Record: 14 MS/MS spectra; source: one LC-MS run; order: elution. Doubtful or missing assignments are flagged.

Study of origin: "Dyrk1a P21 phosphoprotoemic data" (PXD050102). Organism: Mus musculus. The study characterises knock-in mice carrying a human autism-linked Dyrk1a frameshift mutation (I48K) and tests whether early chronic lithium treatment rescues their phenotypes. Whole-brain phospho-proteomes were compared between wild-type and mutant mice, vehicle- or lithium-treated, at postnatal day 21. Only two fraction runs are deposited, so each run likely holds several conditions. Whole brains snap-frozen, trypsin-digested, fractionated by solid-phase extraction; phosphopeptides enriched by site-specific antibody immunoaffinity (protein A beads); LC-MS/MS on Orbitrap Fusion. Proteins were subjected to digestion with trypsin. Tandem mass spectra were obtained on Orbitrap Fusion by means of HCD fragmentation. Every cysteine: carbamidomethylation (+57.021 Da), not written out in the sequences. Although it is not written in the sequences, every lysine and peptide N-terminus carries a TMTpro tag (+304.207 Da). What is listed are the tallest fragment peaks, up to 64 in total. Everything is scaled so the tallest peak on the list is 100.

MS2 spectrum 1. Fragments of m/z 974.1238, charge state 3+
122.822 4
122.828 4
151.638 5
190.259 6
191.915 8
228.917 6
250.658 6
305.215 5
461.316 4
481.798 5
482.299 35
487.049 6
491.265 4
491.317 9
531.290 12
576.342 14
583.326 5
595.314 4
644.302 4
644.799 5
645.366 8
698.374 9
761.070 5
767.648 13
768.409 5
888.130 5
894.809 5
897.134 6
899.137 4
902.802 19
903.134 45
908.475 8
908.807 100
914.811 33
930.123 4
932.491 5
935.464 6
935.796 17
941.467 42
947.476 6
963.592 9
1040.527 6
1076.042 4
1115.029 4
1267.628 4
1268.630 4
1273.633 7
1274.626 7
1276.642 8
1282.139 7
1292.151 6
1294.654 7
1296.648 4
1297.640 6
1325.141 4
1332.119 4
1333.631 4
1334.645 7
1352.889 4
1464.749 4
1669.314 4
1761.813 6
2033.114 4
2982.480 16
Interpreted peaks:
305.215,whole tag
461.316,b(1)+
482.299,y(6)++
531.290,y(5)+
576.342,b(2)+
583.326,y(8)++
595.314,b(8)-H3PO4++
644.302,b(8)++
644.799,b(8)++ isotope
645.366,b(3)-H3PO4+
698.374,y(10)++
768.409,y(12)-H3PO4++
932.491,y(15)-H3PO4++
941.467,precursor-H3PO4+++
963.592,y(6)+
1040.527,y(17)-H3PO4++
Leading candidate: RDS[Phospho]SESQLAS[Phospho]TESDKPTTGR
Confidence in the match: 80%
Not ruled out: RDSS[Phospho]ESQLAS[Phospho]TESDKPTTGR 5%; RDS[Phospho]SESQLAST[Phospho]ESDKPTTGR 5%
Source protein: Protein ARK2N (Ark2n, Q8BH50)
Location: 64-83

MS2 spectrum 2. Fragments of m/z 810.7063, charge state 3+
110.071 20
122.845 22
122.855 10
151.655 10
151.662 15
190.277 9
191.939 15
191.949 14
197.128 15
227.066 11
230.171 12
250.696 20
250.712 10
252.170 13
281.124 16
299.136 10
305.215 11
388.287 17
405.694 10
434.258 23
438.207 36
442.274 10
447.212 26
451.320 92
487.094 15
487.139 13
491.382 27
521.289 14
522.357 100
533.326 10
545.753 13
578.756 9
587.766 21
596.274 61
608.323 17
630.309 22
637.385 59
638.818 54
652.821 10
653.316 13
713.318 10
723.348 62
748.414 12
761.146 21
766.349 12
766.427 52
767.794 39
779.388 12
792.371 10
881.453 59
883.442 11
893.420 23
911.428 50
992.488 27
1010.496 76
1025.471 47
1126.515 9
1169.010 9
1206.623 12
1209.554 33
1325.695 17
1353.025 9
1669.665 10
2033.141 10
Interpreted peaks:
305.215,whole tag
434.258,b(1)+
451.320,y(1)+
521.289,b(2)+
522.357,y(2)+
608.323,b(3)+
637.385,y(3)+
723.348,b(4)+
748.414,y(4)-H2O+
766.427,y(4)+
792.371,b(5)-H2O+
881.453,y(5)+
893.420,b(6)-H2O+
911.428,b(6)+
992.488,y(6)-H2O+
1010.496,y(6)+
1025.471,b(7)+
1126.515,b(8)+
1206.623,y(8)-H3PO4+
1209.554,b(9)-H3PO4+
Leading candidate: ESSDSTNTT[Phospho]IEDEDAK
Confidence in the match: 95%
Calculated mass: 2429.0980 Da
Cleavages seen: 13 of 15
Source protein: Calcium/calmodulin-dependent protein kinase type II subunit beta (Camk2b, P28652)
Location: 393-408
Order not fixed by the main ion series: S5-T6, T9-I10

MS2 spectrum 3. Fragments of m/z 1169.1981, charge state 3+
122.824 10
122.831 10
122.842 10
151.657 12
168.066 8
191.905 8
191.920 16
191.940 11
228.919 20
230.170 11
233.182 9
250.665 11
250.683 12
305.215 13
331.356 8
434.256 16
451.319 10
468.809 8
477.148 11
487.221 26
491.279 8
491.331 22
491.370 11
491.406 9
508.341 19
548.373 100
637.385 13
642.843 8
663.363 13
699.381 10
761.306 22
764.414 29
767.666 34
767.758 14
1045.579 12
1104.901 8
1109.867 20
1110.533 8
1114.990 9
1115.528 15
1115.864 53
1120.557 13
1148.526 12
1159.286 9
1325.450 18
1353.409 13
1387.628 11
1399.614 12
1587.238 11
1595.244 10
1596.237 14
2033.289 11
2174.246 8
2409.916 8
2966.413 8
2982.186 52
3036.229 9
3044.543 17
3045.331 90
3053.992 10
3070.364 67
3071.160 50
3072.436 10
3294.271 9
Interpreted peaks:
305.215,whole tag
434.256,b(1)+
451.319,y(1)+
548.373,y(2)+
663.363,b(3)+
764.414,b(4)+
1045.579,b(7)+
Leading candidate: ETQTPLAT[Phospho]HQSEEDEEDEEM[Oxidation]VEPK
Confidence in the match: 70%
Not ruled out: ETQTPLATHQS[Phospho]EEDEEDEEM[Oxidation]VEPK 20%
Source protein: Cytoplasmic dynein 1 intermediate chain 1 (Dync1i1, O88485)
Location: 152-175

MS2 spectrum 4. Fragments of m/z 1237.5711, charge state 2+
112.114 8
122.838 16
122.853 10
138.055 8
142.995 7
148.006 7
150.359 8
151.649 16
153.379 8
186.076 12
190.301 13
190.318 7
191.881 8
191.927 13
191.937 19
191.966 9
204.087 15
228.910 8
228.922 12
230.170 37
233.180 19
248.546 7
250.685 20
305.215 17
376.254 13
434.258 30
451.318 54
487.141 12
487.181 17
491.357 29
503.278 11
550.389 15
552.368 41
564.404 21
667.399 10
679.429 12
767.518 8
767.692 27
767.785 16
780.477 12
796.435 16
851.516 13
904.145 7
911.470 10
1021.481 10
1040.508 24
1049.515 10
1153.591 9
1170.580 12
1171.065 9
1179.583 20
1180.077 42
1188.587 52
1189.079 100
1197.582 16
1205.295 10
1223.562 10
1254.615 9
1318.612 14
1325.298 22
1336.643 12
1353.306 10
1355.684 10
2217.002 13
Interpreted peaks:
305.215,whole tag
434.258,b(1)+
451.318,y(1)+
503.278,b(2)-H3PO4+
552.368,y(2)+
667.399,y(3)+
796.435,y(4)+
911.470,y(5)+
1021.481,b(7)-H3PO4+
1040.508,y(6)+
1153.591,y(7)+
1188.587,precursor-H3PO4++
1189.079,precursor-H3PO4++ isotope
1223.562,b(9)-H3PO4+
1336.643,b(10)-H3PO4+
1355.684,y(9)+
Leading candidate: ES[Phospho]SESTNTTIEDEDTK
Confidence in the match: 50%
Not ruled out: ESS[Phospho]ESTNTTIEDEDTK 30%; ESSES[Phospho]TNTTIEDEDTK 15%
Source protein: Calcium/calmodulin-dependent protein kinase type II subunit alpha (Camk2a, P11798)
Location: 329-344

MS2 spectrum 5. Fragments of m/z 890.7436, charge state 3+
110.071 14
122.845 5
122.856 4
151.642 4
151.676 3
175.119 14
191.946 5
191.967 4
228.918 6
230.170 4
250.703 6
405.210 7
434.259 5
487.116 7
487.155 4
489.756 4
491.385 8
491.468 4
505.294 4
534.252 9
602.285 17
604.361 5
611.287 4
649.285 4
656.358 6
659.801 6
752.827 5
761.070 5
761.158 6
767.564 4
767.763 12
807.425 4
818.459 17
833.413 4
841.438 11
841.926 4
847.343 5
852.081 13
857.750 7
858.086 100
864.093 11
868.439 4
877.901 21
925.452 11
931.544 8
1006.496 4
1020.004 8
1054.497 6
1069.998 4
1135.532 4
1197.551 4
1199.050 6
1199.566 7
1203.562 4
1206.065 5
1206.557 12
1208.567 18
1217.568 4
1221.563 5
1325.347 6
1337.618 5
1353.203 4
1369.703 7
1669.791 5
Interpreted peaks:
110.071,Imm-H
175.119,y(1)+
405.210,y(3)+
434.259,b(1)+
505.294,b(2)+
534.252,y(4)+
602.285,y(10)-H3PO4++
604.361,b(3)+
649.285,y(5)+
659.801,y(11)-H3PO4++
752.827,y(13)-H3PO4++
818.459,b(5)+
847.343,y(7)-H3PO4+
858.086,precursor-H3PO4+++
877.901,y(15)-H3PO4++
931.544,b(6)+
1020.004,b(16)-H3PO4++
1069.998,y(19)-H3PO4++
1199.566,b(19)-H3PO4++
1203.562,y(10)-H3PO4+
1369.703,b(10)+
Leading candidate: EAVVDLHADDSRIS[Phospho]EDETER
Confidence in the match: 85%
Not ruled out: EAVVDLHADDS[Phospho]RISEDETER 15%
Calculated mass: 2669.2142 Da
Cleavages seen: 10 of 19
Source protein: Apoptotic chromatin condensation inducer in the nucleus (Acin1, Q9JIX8)
Location: 885-904
Order not fixed by the main ion series: V4-D5, H7-D10, S11-E15, T18-E19

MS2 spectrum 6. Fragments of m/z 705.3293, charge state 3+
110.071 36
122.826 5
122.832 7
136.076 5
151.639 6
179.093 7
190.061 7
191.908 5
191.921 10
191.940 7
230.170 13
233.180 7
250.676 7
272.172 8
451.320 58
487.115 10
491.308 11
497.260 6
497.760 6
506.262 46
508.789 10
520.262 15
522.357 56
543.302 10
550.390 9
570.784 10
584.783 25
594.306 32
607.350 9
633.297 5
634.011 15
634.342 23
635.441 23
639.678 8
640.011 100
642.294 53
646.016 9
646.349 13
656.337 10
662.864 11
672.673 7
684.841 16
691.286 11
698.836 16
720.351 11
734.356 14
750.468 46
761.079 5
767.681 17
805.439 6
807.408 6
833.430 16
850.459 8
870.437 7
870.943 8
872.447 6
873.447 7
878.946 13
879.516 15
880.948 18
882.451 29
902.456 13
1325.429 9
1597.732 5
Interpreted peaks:
110.071,Imm-H
451.320,y(1)+
508.789,y(6)++
522.357,y(2)+
543.302,y(7)-H3PO4++
594.306,b(3)+
635.441,y(3)+
672.673,precursor-H3PO4+++
691.286,b(10)-H3PO4++
720.351,b(5)-H3PO4+
750.468,y(4)+
833.430,b(6)-H3PO4+
879.516,y(5)+
Leading candidate: SSDGS[Phospho]LS[Phospho]HEDLAK
Confidence in the match: 98%
Calculated mass: 2112.9627 Da
Cleavages seen: 7 of 12
Source protein: Liprin-alpha 1 (Ppfia1, B8QI33)
Location: 238-250
Order not fixed by the main ion series: S1-D3, G4-S7

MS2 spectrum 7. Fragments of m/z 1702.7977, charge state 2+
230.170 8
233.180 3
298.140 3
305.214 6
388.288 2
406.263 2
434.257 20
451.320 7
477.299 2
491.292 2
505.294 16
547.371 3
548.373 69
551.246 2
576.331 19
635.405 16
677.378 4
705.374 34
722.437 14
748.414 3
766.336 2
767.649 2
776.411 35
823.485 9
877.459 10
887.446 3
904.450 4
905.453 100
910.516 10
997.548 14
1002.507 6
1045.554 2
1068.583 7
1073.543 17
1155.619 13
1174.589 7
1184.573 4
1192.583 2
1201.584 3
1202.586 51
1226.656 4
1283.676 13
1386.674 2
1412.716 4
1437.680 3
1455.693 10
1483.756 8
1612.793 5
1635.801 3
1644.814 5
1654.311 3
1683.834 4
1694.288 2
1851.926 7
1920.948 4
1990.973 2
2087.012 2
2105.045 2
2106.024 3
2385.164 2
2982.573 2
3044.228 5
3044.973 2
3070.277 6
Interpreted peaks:
298.140,internal AEP
305.214,whole tag
406.263,a(1)+
434.257,b(1)+
451.320,y(1)+
477.299,a(2)+
505.294,b(2)+
548.373,y(2)+
576.331,b(3)+
635.405,y(3)+
677.378,a(4)+
705.374,b(4)+
722.437,y(4)+
748.414,a(5)+
776.411,b(5)+
823.485,y(5)+
877.459,a(6)+
887.446,b(6)-H2O+
905.453,b(6)+
910.516,y(6)+
997.548,y(7)+
1002.507,b(7)+
1045.554,a(8)+
1068.583,y(8)+
1073.543,b(8)+
1155.619,y(9)+
1174.589,a(9)+
1184.573,b(9)-H2O+
1201.584,y(23)-H3PO4++
1202.586,b(9)+
1226.656,y(10)+
1283.676,y(11)+
1386.674,b(11)+
1412.716,y(12)+
1455.693,b(12)-H3PO4+
1483.756,y(13)+
1612.793,y(14)+
1683.834,y(15)+
1694.288,precursor-NH3++
1851.926,y(17)+
1920.948,y(18)-H3PO4+
2105.045,y(20)-H3PO4+
Leading candidate: EAAEAEPAEPSS[Phospho]PAAEAEGASASSTSSPK
Confidence in the match: 98%
Calculated mass: 3403.5801 Da
Cleavages seen: 26 of 28
Source protein: Myristoylated alanine-rich C-kinase substrate (Marcks, P26645)
Location: 102-130
Order not fixed by the main ion series: P10-S11, P13-A14

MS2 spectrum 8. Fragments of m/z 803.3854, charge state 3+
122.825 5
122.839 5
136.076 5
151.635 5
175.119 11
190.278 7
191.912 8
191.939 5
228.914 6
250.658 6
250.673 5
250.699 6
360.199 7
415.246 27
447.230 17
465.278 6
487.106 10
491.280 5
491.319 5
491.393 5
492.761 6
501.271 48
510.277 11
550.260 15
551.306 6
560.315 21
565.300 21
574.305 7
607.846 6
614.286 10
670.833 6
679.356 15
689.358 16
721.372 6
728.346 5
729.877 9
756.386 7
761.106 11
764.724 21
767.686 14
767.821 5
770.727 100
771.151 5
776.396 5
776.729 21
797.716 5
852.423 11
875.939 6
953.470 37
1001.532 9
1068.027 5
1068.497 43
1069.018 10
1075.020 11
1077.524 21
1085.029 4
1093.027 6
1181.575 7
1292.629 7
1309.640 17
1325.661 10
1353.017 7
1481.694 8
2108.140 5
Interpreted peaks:
136.076,Imm-Y
175.119,y(1)+
360.199,y(4)+
415.246,b(5)-H3PO4++
447.230,y(5)+
501.271,b(7)-H3PO4++
550.260,b(7)++
560.315,y(6)+
565.300,b(8)-H3PO4++
614.286,b(8)++
670.833,b(9)++
679.356,b(10)-H3PO4++
689.358,y(7)+
728.346,b(10)++
729.877,b(11)-H3PO4++
770.727,precursor-H3PO4+++
797.716,precursor-NH3+++
852.423,y(8)+
875.939,b(13)-H3PO4++
953.470,y(9)+
1001.532,b(7)-H3PO4+
1068.497,y(10)+
1181.575,y(11)+
1309.640,y(12)+
1481.694,y(14)+
Leading candidate: RIEGS[Phospho]GDQIDTYELSGGAR
Confidence in the match: 99%
Calculated mass: 2407.1341 Da
Cleavages seen: 11 of 18
Source protein: Dynamin-1 (Dnm1, P39053)
Location: 343-361
Order not fixed by the main ion series: R1-S5, G6-D7, G16-A18

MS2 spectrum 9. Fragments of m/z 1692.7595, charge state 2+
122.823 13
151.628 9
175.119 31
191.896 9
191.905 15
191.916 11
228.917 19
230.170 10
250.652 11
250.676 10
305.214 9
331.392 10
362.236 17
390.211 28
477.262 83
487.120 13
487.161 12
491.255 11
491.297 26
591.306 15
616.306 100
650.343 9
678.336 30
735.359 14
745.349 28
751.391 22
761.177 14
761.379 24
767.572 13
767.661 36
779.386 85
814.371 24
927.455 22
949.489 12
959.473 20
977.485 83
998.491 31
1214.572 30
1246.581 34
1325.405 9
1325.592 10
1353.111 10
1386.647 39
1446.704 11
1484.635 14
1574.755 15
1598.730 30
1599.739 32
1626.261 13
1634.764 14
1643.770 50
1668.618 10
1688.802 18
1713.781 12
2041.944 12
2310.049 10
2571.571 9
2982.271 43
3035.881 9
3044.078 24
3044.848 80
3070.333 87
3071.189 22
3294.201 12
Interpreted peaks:
175.119,y(1)+
305.214,whole tag
362.236,b(1)+
390.211,y(3)+
477.262,b(2)+
591.306,b(4)+
616.306,y(5)+
650.343,a(5)+
678.336,b(5)+
745.349,y(6)+
751.391,a(6)+
761.379,b(6)-H2O+
779.386,b(6)+
814.371,y(7)-H3PO4+
927.455,y(8)-H3PO4+
949.489,a(8)+
959.473,b(8)-H2O+
977.485,b(8)+
998.491,y(9)-H3PO4+
1214.572,y(11)-H3PO4+
1246.581,b(11)+
1386.647,y(13)-H3PO4+
1446.704,b(13)+
1484.635,y(13)+
1574.755,b(14)+
1598.730,y(15)-H3PO4+
1599.739,y(15)-H3PO4+ isotope
1643.770,precursor-H3PO4++
1688.802,b(15)+
2310.049,y(22)-H3PO4+
Leading candidate: GDGGSTPTPGDSLQNPDTASEALS[Phospho]EPESQR
Confidence in the match: 99%
Calculated mass: 3383.4963 Da
Cleavages seen: 15 of 29
Source protein: Mitoguardin 2 (Miga2, Q8BK03)
Location: 201-230
Order not fixed by the main ion series: P7-T8, P9-D11, S12-L13, P16-D17, T18-S24, P26-E27, S28-Q29

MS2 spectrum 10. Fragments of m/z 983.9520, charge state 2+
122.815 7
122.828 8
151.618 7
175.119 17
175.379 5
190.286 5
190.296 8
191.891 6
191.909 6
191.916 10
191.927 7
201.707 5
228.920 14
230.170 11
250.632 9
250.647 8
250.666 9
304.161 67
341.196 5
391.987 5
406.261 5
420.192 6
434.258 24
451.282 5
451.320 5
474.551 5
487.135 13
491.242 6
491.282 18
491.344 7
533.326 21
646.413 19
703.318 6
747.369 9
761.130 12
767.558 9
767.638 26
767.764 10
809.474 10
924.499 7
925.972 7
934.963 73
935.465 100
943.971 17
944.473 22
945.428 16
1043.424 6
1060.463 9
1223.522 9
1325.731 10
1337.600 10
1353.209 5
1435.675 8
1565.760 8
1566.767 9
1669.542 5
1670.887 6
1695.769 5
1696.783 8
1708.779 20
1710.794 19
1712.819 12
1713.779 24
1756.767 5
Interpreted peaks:
175.119,y(1)+
304.161,y(2)+
406.261,a(1)+
434.258,b(1)+
533.326,b(2)+
646.413,b(3)+
747.369,y(7)+
809.474,b(4)+
924.499,b(5)+
934.963,precursor-H3PO4++
935.465,precursor-H3PO4++ isotope
945.428,y(9)-H3PO4+
1060.463,y(10)-H3PO4+
1223.522,y(11)-H3PO4+
1435.675,y(13)-H3PO4+
1565.760,b(12)-H3PO4+
1566.767,b(12)-H3PO4+ isotope
Leading candidate: EVLYDS[Phospho]EGLSADER
Confidence in the match: 95%
Calculated mass: 1965.8893 Da
Cleavages seen: 8 of 13
Source protein: Splicing factor, arginine/serine-rich 19 (Scaf1, Q5U4C3)
Location: 686-699
Order not fixed by the main ion series: S6-E7, G8-D12

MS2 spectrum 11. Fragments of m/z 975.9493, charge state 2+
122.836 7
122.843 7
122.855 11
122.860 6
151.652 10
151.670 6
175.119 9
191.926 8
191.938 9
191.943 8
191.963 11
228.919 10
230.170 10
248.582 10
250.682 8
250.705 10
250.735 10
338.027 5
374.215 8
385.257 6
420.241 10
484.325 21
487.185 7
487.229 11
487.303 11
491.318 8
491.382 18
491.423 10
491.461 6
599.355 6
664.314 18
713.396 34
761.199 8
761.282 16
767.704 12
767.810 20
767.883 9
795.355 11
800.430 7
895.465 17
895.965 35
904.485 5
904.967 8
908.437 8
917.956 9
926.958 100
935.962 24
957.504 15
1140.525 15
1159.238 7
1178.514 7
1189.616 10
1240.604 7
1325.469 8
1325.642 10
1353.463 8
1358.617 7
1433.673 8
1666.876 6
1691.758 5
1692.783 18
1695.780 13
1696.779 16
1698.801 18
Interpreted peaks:
175.119,y(1)+
374.215,y(3)+
420.241,b(1)+
487.303,y(4)+
664.314,b(3)+
713.396,y(6)+
795.355,b(4)+
908.437,b(5)+
926.958,precursor-H3PO4++
1140.525,b(7)-H3PO4+
1189.616,y(10)-H3PO4+
1433.673,y(12)-H3PO4+
Leading candidate: DEDMLYS[Phospho]PELAQR
Confidence in the match: 99%
Calculated mass: 1949.8766 Da
Cleavages seen: 8 of 12
Source protein: WW domain-binding protein 11 (Wbp11, Q923D5)
Location: 231-243
Order not fixed by the main ion series: E2-D3, Y6-S7, P8-E9, A11-Q12

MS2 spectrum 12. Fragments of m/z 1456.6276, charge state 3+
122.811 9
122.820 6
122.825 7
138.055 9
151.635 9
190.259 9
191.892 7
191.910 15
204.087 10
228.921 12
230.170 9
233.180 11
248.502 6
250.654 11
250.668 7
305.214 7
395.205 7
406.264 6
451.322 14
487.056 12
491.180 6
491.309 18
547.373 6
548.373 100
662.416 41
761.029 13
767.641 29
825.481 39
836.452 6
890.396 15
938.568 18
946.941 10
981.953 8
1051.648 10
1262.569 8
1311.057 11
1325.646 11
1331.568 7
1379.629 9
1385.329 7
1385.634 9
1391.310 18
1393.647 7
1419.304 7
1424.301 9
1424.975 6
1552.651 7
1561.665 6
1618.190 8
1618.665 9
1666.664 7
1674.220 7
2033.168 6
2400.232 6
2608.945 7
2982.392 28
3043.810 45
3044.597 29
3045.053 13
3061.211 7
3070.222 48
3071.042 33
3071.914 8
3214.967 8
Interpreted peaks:
305.214,whole tag
406.264,b(1)+
451.322,y(1)+
548.373,y(2)+
662.416,y(3)+
825.481,y(4)+
890.396,b(12)++
938.568,y(5)+
946.941,b(13)++
981.953,b(14)-NH3++
1051.648,y(6)+
1393.647,b(9)+
1552.651,y(22)++
1666.664,b(25)-H3PO4++
Leading candidate: TGEEREEEEEEQISES[Phospho]ES[Phospho]EDEENEIIYNPK
Confidence in the match: 40%
Not ruled out: TGEEREEEEEEQIS[Phospho]ES[Phospho]ESEDEENEIIYNPK 25%; TGEEREEEEEEQIS[Phospho]ESES[Phospho]EDEENEIIYNPK 25%
Source protein: Splicing factor 3A subunit 3 (Sf3a3, Q9D554)
Location: 352-381

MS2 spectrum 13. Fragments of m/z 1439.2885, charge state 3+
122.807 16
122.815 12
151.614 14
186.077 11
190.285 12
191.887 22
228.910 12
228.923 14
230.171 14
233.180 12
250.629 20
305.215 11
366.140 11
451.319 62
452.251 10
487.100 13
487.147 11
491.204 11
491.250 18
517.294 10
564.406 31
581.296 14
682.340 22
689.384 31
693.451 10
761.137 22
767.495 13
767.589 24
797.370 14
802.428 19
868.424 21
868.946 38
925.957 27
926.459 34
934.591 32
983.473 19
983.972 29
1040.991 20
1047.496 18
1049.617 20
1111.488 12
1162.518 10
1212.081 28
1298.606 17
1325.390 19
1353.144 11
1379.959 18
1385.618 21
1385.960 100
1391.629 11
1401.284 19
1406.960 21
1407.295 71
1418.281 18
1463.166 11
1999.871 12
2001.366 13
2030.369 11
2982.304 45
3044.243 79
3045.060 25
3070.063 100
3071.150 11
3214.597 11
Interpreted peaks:
305.215,whole tag
451.319,y(1)+
452.251,b(1)+
517.294,b(2)-CH4SO+
564.406,y(2)+
581.296,b(2)+
689.384,y(9)++
693.451,y(3)+
797.370,b(4)+
802.428,y(11)-H2O++
925.957,y(13)++
926.459,y(13)++ isotope
934.591,y(5)+
983.473,y(14)++
983.972,y(14)++ isotope
1040.991,y(15)++
1047.496,b(8)-CH4SO+
1049.617,y(6)+
1111.488,b(8)+
1162.518,b(9)-CH4SO+
1353.144,y(21)-H2O++
Leading candidate: M[Oxidation]ESEAGADDS[Phospho]AEEGDLLDDDDNEDRGDDQLELK
Confidence in the match: 90%
Calculated mass: 4314.8252 Da
Cleavages seen: 13 of 32
Source protein: Heterogeneous nuclear ribonucleoproteins C1/C2 (Hnrnpc, Q9Z204)
Location: 259-291
Order not fixed by the main ion series: S3-E4, A5-D8, D9-D18, D21-D24, R25-D27, Q29-L30

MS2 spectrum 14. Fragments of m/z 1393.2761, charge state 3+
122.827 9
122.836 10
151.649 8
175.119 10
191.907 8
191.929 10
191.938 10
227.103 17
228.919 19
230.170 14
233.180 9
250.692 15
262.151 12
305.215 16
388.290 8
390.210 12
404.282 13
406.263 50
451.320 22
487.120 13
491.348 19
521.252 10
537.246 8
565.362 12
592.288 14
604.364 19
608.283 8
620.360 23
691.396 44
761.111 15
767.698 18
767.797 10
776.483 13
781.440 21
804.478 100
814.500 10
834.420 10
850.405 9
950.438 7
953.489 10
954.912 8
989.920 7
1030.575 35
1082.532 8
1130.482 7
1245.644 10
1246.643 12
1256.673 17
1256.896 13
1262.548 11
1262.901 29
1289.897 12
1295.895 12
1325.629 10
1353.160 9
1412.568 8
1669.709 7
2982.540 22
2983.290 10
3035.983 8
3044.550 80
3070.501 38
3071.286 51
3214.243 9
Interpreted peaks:
175.119,y(1)+
262.151,y(2)+
305.215,whole tag
390.210,y(3)+
404.282,b(1)+
537.246,y(4)+
608.283,y(5)+
620.360,b(3)+
691.396,b(4)+
776.483,a(5)+
804.478,b(5)+
850.405,y(7)+
1030.575,b(7)+
1256.673,b(9)+
1412.568,y(26)-H3PO4++
Leading candidate: VTDALPEPEPAGAM[Oxidation]AAS[Phospho]EEGEEEEDEEDLEAM[Oxidation]QSR
Confidence in the match: 90%
Calculated mass: 4176.7361 Da
Cleavages seen: 12 of 34
Source protein: Charged multivesicular body protein 3 (Chmp3, Q9CQ10)
Location: 184-218
Order not fixed by the main ion series: T2-D3, P6-E7, P8-E9, P10-D28, L29-E30